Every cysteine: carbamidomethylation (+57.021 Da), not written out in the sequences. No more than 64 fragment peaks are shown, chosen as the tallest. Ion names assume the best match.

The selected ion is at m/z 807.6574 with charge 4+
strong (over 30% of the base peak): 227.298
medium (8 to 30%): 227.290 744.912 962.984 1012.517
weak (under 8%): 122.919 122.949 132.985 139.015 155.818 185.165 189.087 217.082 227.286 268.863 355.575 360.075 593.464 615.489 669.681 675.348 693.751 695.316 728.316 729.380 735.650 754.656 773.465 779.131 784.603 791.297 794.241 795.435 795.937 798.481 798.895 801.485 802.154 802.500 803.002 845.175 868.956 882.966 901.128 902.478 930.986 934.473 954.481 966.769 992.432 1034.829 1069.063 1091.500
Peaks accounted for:
- a2, 189.087
- b2, 217.082
- y17³⁺, 675.348
- y12²⁺, 744.912
- y13²⁺, 795.435
- y13²⁺ iso1, 795.937
- y14²⁺, 868.956
- y15-CH4SO²⁺, 902.478
- y16-CH4SO²⁺, 930.986
- y15²⁺, 934.473
- y16²⁺, 962.984
- b9, 992.432
- y17²⁺, 1012.517
- y18²⁺, 1069.063
- b10, 1091.500
Rank 1: SELSGNFEQVIVGMM(+15.99)TPTVLYDVQELRR
Assignment confidence: 85%
Chemical formula: C140H227N37O46S2
Error: +0.1 ppm
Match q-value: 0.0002
Source protein: Annexin A4 (ANXA4, P09525)
Organism: Homo sapiens

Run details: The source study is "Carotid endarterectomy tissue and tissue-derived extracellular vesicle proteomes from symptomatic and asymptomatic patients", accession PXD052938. Sample source (organism): Homo sapiens. Tissue was pulverised and extracted in RIPA buffer. EVs were isolated by collagenase digestion, size exclusion chromatography and density gradient ultracentrifugation. Digestion used the PreOmics iST kit (Lys-C/trypsin). Label-free LC-MS/MS was run on an Orbitrap Exploris 480. Enzyme: trypsin. Instrument used: Orbitrap Exploris 480. Fragmentation used: HCD.